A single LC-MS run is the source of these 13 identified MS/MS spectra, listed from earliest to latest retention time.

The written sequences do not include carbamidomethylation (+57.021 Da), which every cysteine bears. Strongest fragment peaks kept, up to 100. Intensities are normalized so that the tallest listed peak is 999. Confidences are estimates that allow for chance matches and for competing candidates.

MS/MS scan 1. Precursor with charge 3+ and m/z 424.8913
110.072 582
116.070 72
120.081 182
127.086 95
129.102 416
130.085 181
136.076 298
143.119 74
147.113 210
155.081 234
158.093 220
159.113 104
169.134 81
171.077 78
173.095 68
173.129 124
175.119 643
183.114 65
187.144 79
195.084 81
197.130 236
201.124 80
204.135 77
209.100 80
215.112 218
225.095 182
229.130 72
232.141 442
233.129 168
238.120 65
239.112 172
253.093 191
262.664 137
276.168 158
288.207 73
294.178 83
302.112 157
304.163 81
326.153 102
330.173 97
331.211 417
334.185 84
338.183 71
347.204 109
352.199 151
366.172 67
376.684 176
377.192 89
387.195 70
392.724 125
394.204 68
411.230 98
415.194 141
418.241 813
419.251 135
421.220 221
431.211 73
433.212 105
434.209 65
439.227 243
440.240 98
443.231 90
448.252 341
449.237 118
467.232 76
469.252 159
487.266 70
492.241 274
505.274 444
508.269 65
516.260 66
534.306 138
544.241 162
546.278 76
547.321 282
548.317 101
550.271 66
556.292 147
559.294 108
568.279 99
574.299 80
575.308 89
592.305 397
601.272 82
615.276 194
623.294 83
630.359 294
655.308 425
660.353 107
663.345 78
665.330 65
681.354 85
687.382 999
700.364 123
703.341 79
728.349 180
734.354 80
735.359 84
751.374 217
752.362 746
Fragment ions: 175.119 (y1); 232.141 (y2); 331.211 (y3); 418.241 (y4); 505.274 (y5); 592.305 (y6); 387.195 (y11^3); 352.199 (b3); 439.227 (b4); 681.354 (b6); 158.093 (y1-NH3); 215.112 (y2-NH3); 487.266 (y5-H2O); 574.299 (y6-H2O); 703.341 (y7-H2O); 197.130 (b2-H2O); 334.185 (b3-H2O); 421.220 (b4-H2O); 534.306 (b5-H2O); 663.345 (b6-H2O); 187.144 (a2); 338.183 (int HSL); 110.072 (imm H)
Leading candidate: LTHSLESSSVGR (99%)
Mods: none | Calculated monoisotopic mass: 1271.6470 Da | Precursor mass error: +4.0 ppm | Intensity explained: 33% | Precursor neutral mass: 1271.652 Da | Order not shown by the fragments: T2-H3, L5-E6

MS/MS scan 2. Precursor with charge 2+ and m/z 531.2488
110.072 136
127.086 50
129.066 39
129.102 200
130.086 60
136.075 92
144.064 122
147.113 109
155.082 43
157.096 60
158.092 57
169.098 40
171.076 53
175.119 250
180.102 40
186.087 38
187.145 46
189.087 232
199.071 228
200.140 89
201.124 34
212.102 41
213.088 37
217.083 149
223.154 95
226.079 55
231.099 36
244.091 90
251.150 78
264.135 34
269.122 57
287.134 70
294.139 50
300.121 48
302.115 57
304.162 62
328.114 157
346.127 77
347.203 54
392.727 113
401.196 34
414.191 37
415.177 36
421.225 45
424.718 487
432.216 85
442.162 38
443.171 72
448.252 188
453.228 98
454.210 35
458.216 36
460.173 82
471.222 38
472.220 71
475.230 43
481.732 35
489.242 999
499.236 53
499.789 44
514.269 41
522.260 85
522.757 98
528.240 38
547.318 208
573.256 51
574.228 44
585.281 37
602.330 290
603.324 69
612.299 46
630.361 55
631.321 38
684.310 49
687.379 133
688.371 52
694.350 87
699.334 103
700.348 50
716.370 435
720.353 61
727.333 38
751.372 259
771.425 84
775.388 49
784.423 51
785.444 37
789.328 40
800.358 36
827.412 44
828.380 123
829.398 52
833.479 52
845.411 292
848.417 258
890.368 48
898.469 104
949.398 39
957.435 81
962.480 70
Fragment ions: 175.119 (y1); 304.162 (y2); 432.216 (y3); 489.242 (y4); 602.330 (y5); 716.370 (y6); 845.411 (y7); 217.083 (b2); 346.127 (b3); 460.173 (b4); 573.256 (b5); 158.092 (y1-NH3); 287.134 (y2-NH3); 471.222 (y4-H2O); 472.220 (y4-NH3); 699.334 (y6-NH3); 827.412 (y7-H2O); 828.380 (y7-NH3); 199.071 (b2-H2O); 328.114 (b3-H2O); 442.162 (b4-H2O); 189.087 (a2); 186.087 (int GQ); 213.088 (int TE-H2O); 231.099 (int TE); 244.091 (int EN)
Leading candidate: DTENIGQER (99%)
Mods: none | Calculated monoisotopic mass: 1060.4785 Da | Precursor mass error: +4.3 ppm | Intensity explained: 42% | Precursor neutral mass: 1060.483 Da | Order not shown by the fragments: D1-T2

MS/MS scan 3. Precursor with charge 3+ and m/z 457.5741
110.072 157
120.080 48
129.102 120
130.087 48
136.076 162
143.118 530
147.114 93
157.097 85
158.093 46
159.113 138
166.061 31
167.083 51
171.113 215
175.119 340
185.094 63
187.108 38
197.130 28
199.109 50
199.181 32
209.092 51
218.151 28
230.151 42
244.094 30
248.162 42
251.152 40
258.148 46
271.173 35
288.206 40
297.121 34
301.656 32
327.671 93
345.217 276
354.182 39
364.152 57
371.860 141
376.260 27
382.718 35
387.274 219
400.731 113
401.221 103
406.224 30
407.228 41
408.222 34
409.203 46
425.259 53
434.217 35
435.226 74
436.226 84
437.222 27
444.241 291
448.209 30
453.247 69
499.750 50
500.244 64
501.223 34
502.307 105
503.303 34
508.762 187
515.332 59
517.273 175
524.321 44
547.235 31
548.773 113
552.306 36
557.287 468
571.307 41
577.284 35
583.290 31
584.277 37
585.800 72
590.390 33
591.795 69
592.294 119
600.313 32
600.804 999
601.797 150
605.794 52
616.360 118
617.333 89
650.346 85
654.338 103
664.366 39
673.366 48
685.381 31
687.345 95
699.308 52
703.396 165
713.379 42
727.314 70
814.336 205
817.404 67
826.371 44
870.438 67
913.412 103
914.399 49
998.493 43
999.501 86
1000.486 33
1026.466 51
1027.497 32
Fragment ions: 175.119 (y1); 288.206 (y2); 387.274 (y3); 502.307 (y4); 617.333 (y5); 444.241 (y7^2); 508.762 (y8^2); 557.287 (y9^2); 371.860 (y9^3); 600.804 (y10^2); 650.346 (y11^2); 171.113 (b2); 258.148 (b3); 158.093 (y1-NH3); 271.173 (y2-NH3); 600.313 (y5-NH3); 870.438 (y7-NH3); 435.226 (y7-H2O^2); 998.493 (y8-H2O); 999.501 (y8-NH3); 499.750 (y8-H2O^2); 500.244 (y8-NH3^2); 548.773 (y9-NH3^2); 591.795 (y10-H2O^2); 592.294 (y10-NH3^2); 143.118 (a2); 230.151 (a3); 157.097 (int SP-CO); 159.113 (int VS-CO); 167.083 (int SP-H2O); 185.094 (int SP); 187.108 (int VS); 244.094 (int EN)
Leading candidate: AVSPENRDDVIR (99%)
Mods: none | Calculated monoisotopic mass: 1369.6950 Da | Precursor mass error: +4.0 ppm | Intensity explained: 53% | Precursor neutral mass: 1369.700 Da | Order not shown by the fragments: N6-R7

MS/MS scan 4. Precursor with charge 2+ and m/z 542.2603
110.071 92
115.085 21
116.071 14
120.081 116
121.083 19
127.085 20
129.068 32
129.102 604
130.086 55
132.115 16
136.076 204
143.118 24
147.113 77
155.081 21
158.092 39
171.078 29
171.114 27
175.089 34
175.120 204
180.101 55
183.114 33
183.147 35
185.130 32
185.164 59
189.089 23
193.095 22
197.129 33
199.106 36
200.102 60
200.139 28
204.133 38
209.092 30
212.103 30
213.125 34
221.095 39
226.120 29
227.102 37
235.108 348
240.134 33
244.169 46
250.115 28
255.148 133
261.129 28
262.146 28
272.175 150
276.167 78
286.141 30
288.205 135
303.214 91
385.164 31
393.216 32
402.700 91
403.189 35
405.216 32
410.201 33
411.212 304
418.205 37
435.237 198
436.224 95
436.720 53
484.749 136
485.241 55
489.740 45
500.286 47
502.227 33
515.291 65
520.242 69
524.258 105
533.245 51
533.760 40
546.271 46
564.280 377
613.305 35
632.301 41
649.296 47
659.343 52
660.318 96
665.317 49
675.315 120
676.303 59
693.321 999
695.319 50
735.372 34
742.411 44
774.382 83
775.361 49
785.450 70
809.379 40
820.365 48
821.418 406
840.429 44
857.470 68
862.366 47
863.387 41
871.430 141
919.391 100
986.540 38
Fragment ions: 175.120 (y1); 272.175 (y2); 435.237 (y3); 564.280 (y4); 693.321 (y5); 821.418 (y6); 411.212 (y6^2); 484.749 (y7^2); 520.242 (b4); 158.092 (y1-NH3); 255.148 (y2-NH3); 418.205 (y3-NH3); 546.271 (y4-H2O); 675.315 (y5-H2O); 676.303 (y5-NH3); 402.700 (y6-NH3^2); 502.227 (b4-H2O); 235.108 (a2); 405.216 (int FKE); 120.081 (imm F); 136.076 (imm Y); 121.083 (imm F iso1)
Leading candidate: DFKEEYPR (99%)
Mods: none | Calculated monoisotopic mass: 1082.5033 Da | Precursor mass error: +2.6 ppm | Intensity explained: 50% | Precursor neutral mass: 1082.506 Da | Order not shown by the fragments: none

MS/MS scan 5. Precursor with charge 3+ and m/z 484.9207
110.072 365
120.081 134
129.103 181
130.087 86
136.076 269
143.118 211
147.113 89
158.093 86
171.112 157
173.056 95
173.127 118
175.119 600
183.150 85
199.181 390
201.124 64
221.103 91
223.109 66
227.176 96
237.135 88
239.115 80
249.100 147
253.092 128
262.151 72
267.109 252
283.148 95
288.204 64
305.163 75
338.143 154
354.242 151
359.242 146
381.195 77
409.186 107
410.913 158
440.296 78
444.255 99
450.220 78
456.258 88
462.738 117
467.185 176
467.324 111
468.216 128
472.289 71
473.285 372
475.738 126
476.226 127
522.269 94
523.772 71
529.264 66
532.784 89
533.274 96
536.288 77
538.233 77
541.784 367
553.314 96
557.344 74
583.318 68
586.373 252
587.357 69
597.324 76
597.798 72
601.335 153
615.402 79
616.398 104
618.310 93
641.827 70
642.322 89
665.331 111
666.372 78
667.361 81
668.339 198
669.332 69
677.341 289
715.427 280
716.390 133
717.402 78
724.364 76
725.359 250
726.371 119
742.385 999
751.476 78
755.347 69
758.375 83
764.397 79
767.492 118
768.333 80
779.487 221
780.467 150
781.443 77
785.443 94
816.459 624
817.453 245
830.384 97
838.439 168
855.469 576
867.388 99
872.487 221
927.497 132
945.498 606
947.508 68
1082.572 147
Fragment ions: 175.119 (y1); 288.204 (y2); 359.242 (y3); 473.285 (y4); 586.373 (y5); 816.459 (y7); 945.498 (y8); 1082.572 (y9); 541.784 (y9^2); 641.827 (y11^2); 677.341 (y12^2); 171.112 (b2); 867.388 (b8); 158.093 (y1-NH3); 456.258 (y4-NH3); 927.497 (y8-H2O); 532.784 (y9-H2O^2); 533.274 (y9-NH3^2); 597.798 (y10-NH3^2); 668.339 (y12-H2O^2); 143.118 (a2); 409.186 (int AAEH); 110.072 (imm H)
Leading candidate: VAAEHETEINALR (99%)
Mods: none | Calculated monoisotopic mass: 1451.7369 Da | Precursor mass error: +2.3 ppm | Intensity explained: 34% | Precursor neutral mass: 1451.740 Da | Order not shown by the fragments: A3-E4, T7-E8

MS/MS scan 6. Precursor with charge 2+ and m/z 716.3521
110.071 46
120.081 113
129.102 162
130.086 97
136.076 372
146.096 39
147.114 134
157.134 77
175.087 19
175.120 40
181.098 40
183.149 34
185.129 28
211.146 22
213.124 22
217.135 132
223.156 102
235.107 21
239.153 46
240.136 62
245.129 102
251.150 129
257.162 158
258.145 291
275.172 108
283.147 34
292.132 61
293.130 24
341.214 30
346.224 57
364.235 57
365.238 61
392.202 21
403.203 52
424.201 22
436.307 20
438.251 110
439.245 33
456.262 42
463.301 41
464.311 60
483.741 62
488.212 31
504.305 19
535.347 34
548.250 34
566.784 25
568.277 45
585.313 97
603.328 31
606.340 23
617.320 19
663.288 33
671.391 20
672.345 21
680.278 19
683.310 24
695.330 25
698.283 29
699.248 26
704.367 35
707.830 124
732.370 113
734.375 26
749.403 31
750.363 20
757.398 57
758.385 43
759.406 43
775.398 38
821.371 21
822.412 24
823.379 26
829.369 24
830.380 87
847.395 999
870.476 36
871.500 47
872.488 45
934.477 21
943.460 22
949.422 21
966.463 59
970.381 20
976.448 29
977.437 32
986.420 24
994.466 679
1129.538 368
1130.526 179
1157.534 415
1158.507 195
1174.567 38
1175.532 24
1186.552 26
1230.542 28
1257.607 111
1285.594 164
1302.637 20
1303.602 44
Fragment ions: 147.114 (y1); 275.172 (y2); 585.313 (y4); 829.369 (y6); 976.448 (y7); 566.784 (y8^2); 185.129 (b2); 456.262 (b4); 603.328 (b5); 732.370 (b6); 847.395 (b7); 424.201 (b7^2); 994.466 (b8); 1157.534 (b9); 1285.594 (b10); 129.102 (y1-H2O); 130.086 (y1-NH3); 257.162 (y2-H2O); 258.145 (y2-NH3); 568.277 (y4-NH3); 683.310 (y5-NH3); 1230.542 (y9-NH3); 438.251 (b4-H2O); 830.380 (b7-NH3); 977.437 (b8-NH3); 157.134 (a2); 1129.538 (a9); 707.830 (prec-NH3^2); 292.132 (int YQ); 548.250 (int DRFE); 120.081 (imm F); 136.076 (imm Y)
Leading candidate: AIDRFEDFYQK (99%)
Mods: none | Calculated monoisotopic mass: 1430.6830 Da | Precursor mass error: +4.6 ppm | Intensity explained: 63% | Precursor neutral mass: 1430.690 Da | Order not shown by the fragments: A1-I2

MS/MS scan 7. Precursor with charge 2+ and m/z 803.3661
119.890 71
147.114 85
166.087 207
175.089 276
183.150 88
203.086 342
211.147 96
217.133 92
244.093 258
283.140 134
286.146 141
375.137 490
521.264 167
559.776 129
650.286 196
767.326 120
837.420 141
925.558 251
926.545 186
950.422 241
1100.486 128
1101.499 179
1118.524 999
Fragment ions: 147.114 (y1); 521.264 (y5); 950.422 (y8); 1118.524 (y10); 203.086 (b2); 375.137 (b4); 1100.486 (y10-H2O); 1101.499 (y10-NH3); 175.089 (a2); 183.150 (int LP-CO); 211.147 (int LP); 244.093 (int AGD); 283.140 (int PAN)
Leading candidate: MAGDLPANWEEASSK (99%)
Mods: none | Calculated monoisotopic mass: 1604.7141 Da | Precursor mass error: +2.2 ppm | Intensity explained: 69% | Precursor neutral mass: 1604.718 Da | Order not shown by the fragments: M1-A2, G3-D4, P6-A7, N8-E10, E11-S14

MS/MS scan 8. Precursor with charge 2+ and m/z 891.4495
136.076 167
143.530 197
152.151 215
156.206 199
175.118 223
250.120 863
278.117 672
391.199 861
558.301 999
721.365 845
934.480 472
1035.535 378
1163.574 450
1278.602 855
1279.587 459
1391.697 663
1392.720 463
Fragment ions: 175.118 (y1); 558.301 (y5); 721.365 (y6); 934.480 (y8); 1035.535 (y9); 1163.574 (y10); 1278.602 (y11); 1391.697 (y12); 278.117 (b2); 391.199 (b3); 250.120 (a2); 136.076 (imm Y)
Leading candidate: NYIIDQTNVYPSAQR (99%)
Mods: none | Calculated monoisotopic mass: 1780.8744 Da | Precursor mass error: +5.6 ppm | Intensity explained: 83% | Precursor neutral mass: 1780.884 Da | Order not shown by the fragments: N1-Y2, N8-V9, P11-Q14

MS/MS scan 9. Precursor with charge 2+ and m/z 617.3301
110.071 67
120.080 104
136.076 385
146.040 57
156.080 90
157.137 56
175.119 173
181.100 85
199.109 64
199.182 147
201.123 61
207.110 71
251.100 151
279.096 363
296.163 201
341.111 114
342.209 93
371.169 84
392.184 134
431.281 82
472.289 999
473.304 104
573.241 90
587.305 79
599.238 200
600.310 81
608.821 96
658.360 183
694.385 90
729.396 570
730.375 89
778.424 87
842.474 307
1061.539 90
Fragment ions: 175.119 (y1); 472.289 (y4); 587.305 (y5); 658.360 (y6); 729.396 (y7); 842.474 (y8); 279.096 (b2); 392.184 (b3); 251.100 (a2); 608.821 (prec-NH3^2); 199.109 (int PT); 201.123 (int TV); 136.076 (imm Y)
Leading candidate: YDILAADPTVR (99%)
Mods: none | Calculated monoisotopic mass: 1232.6401 Da | Precursor mass error: +4.5 ppm | Intensity explained: 63% | Precursor neutral mass: 1232.646 Da | Order not shown by the fragments: Y1-D2, P8-V10

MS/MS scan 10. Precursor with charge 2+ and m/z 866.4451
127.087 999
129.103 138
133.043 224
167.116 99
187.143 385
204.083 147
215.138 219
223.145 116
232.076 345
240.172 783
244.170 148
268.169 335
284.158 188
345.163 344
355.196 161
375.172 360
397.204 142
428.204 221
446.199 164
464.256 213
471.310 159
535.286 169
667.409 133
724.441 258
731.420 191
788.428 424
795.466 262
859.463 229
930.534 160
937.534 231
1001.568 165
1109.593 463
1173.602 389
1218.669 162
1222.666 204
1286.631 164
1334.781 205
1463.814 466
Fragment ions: 464.256 (y4); 535.286 (y5); 731.420 (y7); 788.428 (y8); 859.463 (y9); 1173.602 (y13); 215.138 (b2); 375.172 (b3); 446.199 (b4); 129.103 (y1-H2O); 667.409 (y7-CH4SO); 795.466 (y9-CH4SO); 1109.593 (y13-CH4SO); 1222.666 (y14-CH4SO); 428.204 (b4-H2O); 187.143 (a2); 133.043 (imm C(cam))
Leading candidate: TICALGDAAAGPVAGM(ox)LK (99%)
Mods: oxidation on M16 | Calculated monoisotopic mass: 1730.8695 Da | Precursor mass error: +3.5 ppm | Intensity explained: 43% | Precursor neutral mass: 1730.876 Da | Order not shown by the fragments: T1-I2, G6-A9, P12-V13, G15-K18

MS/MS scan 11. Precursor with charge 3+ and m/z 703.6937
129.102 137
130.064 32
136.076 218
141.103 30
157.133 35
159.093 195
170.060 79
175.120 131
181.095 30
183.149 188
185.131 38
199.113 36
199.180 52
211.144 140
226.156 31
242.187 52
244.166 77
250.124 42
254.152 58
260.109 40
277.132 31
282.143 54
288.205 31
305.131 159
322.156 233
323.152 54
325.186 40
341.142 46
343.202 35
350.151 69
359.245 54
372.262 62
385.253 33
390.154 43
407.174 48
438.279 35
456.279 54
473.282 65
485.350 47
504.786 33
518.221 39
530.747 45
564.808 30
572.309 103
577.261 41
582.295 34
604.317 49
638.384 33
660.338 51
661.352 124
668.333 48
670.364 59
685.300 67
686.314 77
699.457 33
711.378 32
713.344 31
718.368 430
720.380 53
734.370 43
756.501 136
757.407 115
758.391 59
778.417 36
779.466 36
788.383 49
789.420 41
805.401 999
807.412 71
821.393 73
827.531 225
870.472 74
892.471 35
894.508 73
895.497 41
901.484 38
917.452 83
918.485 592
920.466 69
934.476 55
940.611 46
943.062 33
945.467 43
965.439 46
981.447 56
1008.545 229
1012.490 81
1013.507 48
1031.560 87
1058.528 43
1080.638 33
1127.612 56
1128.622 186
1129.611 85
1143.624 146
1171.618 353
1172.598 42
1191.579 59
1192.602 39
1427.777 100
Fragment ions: 175.120 (y1); 288.205 (y2); 359.245 (y3); 473.282 (y4); 604.317 (y5); 661.352 (y6); 718.368 (y7); 805.401 (y8); 918.485 (y9); 1031.560 (y10); 1128.622 (y11); 564.808 (y11^2); 1427.777 (y14); 350.151 (b2); 407.174 (b3); 981.447 (b8); 1191.579 (b10); 788.383 (y8-NH3); 917.452 (b8-CH4SO); 530.747 (b9-H2O^2); 322.156 (a2); 157.133 (int AL-CO); 183.149 (int PI-CO); 185.131 (int AL); 211.144 (int PI); 226.156 (int KP); 136.076 (imm Y); 159.093 (imm W)
Leading candidate: WYGM(ox)KPTTPIISGGMNALR (99%)
Mods: oxidation on M4 | Calculated monoisotopic mass: 2108.0547 Da | Precursor mass error: +2.2 ppm | Intensity explained: 49% | Precursor neutral mass: 2108.059 Da | Order not shown by the fragments: W1-Y2, M4-K5, P6-T8

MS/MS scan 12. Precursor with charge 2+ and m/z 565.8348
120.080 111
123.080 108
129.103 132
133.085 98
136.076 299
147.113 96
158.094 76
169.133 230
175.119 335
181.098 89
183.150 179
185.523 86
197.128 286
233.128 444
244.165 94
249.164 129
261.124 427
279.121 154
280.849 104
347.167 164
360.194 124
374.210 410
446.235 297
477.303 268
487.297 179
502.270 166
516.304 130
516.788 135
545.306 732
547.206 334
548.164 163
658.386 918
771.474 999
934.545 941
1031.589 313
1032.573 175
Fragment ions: 175.119 (y1); 347.167 (y3); 446.235 (y4); 545.306 (y5); 658.386 (y6); 771.474 (y7); 934.545 (y8); 1031.589 (y9); 516.304 (y9^2); 197.128 (b2); 360.194 (b3); 158.094 (y1-NH3); 169.133 (a2); 233.128 (int PY-CO); 261.124 (int PY); 374.210 (int PYL); 136.076 (imm Y)
Leading candidate: VPYLLVVGDR (99%)
Mods: none | Calculated monoisotopic mass: 1129.6495 Da | Precursor mass error: +4.9 ppm | Intensity explained: 72% | Precursor neutral mass: 1129.655 Da | Order not shown by the fragments: G8-D9

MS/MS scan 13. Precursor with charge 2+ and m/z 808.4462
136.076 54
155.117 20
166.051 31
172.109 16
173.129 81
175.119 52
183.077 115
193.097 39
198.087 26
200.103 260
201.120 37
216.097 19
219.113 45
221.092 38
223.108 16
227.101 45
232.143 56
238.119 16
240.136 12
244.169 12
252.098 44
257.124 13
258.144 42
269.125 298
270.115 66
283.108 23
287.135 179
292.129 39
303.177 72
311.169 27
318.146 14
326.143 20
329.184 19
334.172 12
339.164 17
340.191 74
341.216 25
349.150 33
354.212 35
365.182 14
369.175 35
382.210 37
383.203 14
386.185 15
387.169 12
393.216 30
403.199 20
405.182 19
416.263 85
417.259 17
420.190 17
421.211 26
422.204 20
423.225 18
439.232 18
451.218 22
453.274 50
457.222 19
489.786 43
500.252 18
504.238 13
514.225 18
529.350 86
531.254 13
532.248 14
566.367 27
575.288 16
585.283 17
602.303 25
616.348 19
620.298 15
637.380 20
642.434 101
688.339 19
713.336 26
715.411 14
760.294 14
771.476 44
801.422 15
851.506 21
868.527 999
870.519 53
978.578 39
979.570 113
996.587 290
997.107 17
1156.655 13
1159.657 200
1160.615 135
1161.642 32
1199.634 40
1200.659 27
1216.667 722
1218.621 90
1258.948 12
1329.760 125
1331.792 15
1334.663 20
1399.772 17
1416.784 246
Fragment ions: 175.119 (y1); 232.143 (y2); 303.177 (y3); 416.263 (y4); 529.350 (y5); 642.434 (y6); 771.476 (y7); 868.527 (y8); 996.587 (y9); 1159.657 (y10); 1216.667 (y11); 1329.760 (y12); 1416.784 (y13); 200.103 (b2); 287.135 (b3); 620.298 (b6); 851.506 (y8-NH3); 978.578 (y9-H2O); 979.570 (y9-NH3); 489.786 (y9-H2O^2); 1199.634 (y11-NH3); 1399.772 (y13-NH3); 183.077 (b2-NH3); 269.125 (b3-H2O); 382.210 (b4-H2O); 439.232 (b5-H2O); 602.303 (b6-H2O); 172.109 (a2); 193.097 (int GY-CO); 198.087 (int QS-H2O); 216.097 (int QS); 221.092 (int GY); 227.101 (int PE); 240.136 (int SIG-H2O); 258.144 (int SIG); 292.129 (int YQ); 311.169 (int QSI-H2O); 329.184 (int QSI); 349.150 (int GYQ); 421.211 (int SIGY); 453.274 (int PEII); 136.076 (imm Y)
Leading candidate: AQSIGYQPEIILAGR (99%)
Mods: none | Calculated monoisotopic mass: 1614.8730 Da | Precursor mass error: +3.0 ppm | Intensity explained: 76% | Precursor neutral mass: 1614.878 Da | Order not shown by the fragments: A1-Q2

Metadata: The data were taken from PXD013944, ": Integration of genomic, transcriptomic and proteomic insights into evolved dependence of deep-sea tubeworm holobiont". Sample details: organism: Paraescarpia echinospica with endosymbiont; material: trophosome; setting: deep-sea cold seep. The proteins underwent trypsin digestion. Spectrometer: LTQ Orbitrap.